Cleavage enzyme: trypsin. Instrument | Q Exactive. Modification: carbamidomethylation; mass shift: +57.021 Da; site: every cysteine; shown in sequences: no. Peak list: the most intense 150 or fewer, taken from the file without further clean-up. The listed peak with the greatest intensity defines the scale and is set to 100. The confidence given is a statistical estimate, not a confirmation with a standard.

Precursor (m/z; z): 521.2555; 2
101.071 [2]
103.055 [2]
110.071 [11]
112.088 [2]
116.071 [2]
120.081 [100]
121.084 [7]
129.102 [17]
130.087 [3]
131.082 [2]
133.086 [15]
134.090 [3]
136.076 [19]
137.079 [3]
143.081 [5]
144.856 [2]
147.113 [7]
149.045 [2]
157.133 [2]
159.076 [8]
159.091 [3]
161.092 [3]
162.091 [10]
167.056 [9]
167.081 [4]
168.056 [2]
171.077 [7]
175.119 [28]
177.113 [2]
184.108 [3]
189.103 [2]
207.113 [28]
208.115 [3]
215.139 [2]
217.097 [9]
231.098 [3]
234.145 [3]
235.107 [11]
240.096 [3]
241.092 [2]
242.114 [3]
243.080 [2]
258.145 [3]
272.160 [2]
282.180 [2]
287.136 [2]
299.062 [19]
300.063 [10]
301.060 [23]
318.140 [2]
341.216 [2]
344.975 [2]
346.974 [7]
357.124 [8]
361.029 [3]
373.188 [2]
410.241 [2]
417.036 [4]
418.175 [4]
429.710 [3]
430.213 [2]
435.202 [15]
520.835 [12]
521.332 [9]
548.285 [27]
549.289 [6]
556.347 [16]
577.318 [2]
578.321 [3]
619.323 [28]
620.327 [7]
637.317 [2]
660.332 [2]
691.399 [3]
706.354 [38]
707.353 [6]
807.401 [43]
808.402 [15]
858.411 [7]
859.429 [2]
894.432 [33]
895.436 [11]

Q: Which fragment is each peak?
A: y1 (175.119); y3 (435.202); y4 (548.285); y5 (619.323); y6 (706.354); y7 (807.401); y8 (894.432); b2 (235.107); y2-NH3 (287.136); y3-NH3 (418.175); b2-H2O (217.097); a2 (207.113); SA-CO internal (131.082); SA internal (159.076); SAL internal (272.160); R-NH3 immonium (112.088); F immonium (120.081); F immonium iso1 (121.084); a2 iso1 (208.115); y4 iso1 (549.289); y5 iso1 (620.327); y6 iso1 (707.353); y7 iso1 (808.402); y8 iso1 (895.436)

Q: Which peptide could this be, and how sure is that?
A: FSTSALMER, confident

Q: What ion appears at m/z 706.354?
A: The ion at m/z 706.354 is y6, corresponding to the last 6 residues (SALMER), charge 1+.

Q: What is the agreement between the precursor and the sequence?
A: Calculation gives m/z 521.2553, hence an error of +0.4 ppm.